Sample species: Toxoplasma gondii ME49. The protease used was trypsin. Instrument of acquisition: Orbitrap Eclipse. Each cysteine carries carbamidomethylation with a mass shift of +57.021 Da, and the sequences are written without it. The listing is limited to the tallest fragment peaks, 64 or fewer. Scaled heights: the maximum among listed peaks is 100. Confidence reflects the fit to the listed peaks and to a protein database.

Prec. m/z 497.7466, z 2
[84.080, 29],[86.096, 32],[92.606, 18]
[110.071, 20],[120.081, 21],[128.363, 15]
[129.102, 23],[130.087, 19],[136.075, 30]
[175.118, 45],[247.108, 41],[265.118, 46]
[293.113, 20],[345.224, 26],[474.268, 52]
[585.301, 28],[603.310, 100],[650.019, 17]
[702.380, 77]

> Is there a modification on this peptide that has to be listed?
No.

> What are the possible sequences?
EYVEEVAR (0.99)

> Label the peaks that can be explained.
immonium Y at 136.075; y1 at 175.118; a2 at 265.118; b2 at 293.113; y3 at 345.224; y4 at 474.268; y5-H2O at 585.301; y5 at 603.310; y6 at 702.380

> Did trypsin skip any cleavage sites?
None present.

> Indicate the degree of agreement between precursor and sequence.
The computed m/z is 497.7456; the error is therefore +1.9 ppm.

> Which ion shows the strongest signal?
The ion at m/z 603.310 is y5, corresponding to the last 5 residues (EEVAR), charge 1+.

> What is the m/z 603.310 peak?
m/z 603.310 is due to y5, that is, the last 5 residues (EEVAR), charge 1+.